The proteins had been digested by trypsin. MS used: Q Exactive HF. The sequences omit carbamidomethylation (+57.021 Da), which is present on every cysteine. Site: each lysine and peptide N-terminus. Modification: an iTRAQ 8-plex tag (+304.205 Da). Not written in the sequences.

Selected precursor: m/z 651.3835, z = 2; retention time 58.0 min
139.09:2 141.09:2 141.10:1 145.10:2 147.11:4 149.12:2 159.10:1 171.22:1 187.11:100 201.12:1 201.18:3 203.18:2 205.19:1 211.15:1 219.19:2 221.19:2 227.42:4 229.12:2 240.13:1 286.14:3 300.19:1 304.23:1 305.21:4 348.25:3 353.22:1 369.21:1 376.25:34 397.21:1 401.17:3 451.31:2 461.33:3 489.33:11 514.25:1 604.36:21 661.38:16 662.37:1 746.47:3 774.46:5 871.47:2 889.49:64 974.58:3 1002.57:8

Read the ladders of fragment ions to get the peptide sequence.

The uncharged mass of the precursor at m/z 651.3835 (2+) is 1300.752 Da.

From the N-terminus, the b series, with one proton (1.007) as its origin:
b1 376.25: +375.24 = A with the terminal +304.21
b2 489.33: +113.08 = L/I
b3 604.36: +115.03 = D
b4 661.38: +57.02 = G
b5 774.46: +113.08 = L/I
b6 889.49: +115.03 = D
b7 1002.57: +113.08 = L/I
Spacing between the final b ion and MH+ minus water: 281.18 = a gap, not read here

These singly charged ions give only part of the sequence: ALDGLDL[gap 281.18]. Read L as L or I.

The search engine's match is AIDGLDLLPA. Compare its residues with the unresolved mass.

281.18 = LPA (calculated 281.174)
Peptide mass: 1300.755 Da (calculated).

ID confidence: very strong, 99%
Peaks accounted for:
| m/z | ion |
|---|---|
| 187.11 | y2 |
| 300.19 | y3 |
| 376.25 | b1 |
| 489.33 | b2 |
| 604.36 | b3 |
| 661.38 | b4 |
| 774.46 | b5 |
| 889.49 | b6 |
| 1002.57 | b7 |
| 871.47 | b6-H2O |
| 348.25 | a1 |
| 461.33 | a2 |
| 746.47 | a5 |
| 974.58 | a7 |
| 201.12 | internal-ID-CO |
| 229.12 | internal-ID |
| 286.14 | internal-IDG |
| 401.17 | internal-DGLD |
| 305.21 | tag ion |